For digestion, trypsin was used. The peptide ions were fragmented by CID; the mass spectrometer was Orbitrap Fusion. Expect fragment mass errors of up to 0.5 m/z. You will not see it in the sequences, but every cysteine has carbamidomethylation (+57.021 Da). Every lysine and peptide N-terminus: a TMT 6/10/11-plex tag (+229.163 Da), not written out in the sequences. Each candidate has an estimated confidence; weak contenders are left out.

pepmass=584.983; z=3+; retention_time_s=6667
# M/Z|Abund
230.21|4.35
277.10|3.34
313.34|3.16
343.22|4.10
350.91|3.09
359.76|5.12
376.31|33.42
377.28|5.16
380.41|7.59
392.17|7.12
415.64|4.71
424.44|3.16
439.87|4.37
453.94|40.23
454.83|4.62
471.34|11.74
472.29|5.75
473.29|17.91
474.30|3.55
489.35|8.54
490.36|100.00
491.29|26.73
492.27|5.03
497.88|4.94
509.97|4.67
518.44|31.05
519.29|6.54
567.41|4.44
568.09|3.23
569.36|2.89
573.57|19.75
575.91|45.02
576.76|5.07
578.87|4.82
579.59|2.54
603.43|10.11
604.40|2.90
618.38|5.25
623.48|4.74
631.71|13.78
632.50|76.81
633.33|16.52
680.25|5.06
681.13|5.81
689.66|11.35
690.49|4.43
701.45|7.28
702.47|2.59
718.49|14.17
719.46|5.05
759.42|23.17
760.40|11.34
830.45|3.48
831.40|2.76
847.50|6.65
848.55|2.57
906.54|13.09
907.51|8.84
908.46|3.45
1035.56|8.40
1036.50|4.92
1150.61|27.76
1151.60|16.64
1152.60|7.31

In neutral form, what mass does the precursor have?
Using (m/z − 1.00728) × 3, the mass is 1751.927 Da.

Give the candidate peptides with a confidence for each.
IQCQFEDLNK
Confidence: secure

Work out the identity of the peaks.
376.31 is y1 | 490.36 is y2 | 603.43 is y3 | 718.49 is y4 | 359.76 is y4++ | 847.50 is y5 | 424.44 is y5++ | 497.88 is y6++ | 343.22 is b1 | 471.34 is b2 | 759.42 is b4 | 906.54 is b5 | 453.94 is b5++ | 1035.56 is b6 | 518.44 is b6++ | 1150.61 is b7 | 575.91 is b7++ | 632.50 is b8++ | 689.66 is b9++ | 473.29 is y2-NH3 | 701.45 is y4-NH3 | 830.45 is y5-NH3 | 377.28 is y1 isotope | 474.30 is y2-NH3 isotope | 491.29 is y2 isotope | 604.40 is y3 isotope | 702.47 is y4-NH3 isotope | 719.46 is y4 isotope | 760.40 is b4 isotope | 848.55 is y5 isotope | 907.51 is b5 isotope | 1036.50 is b6 isotope | 1151.60 is b7 isotope

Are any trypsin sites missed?
Missed cleavages: none.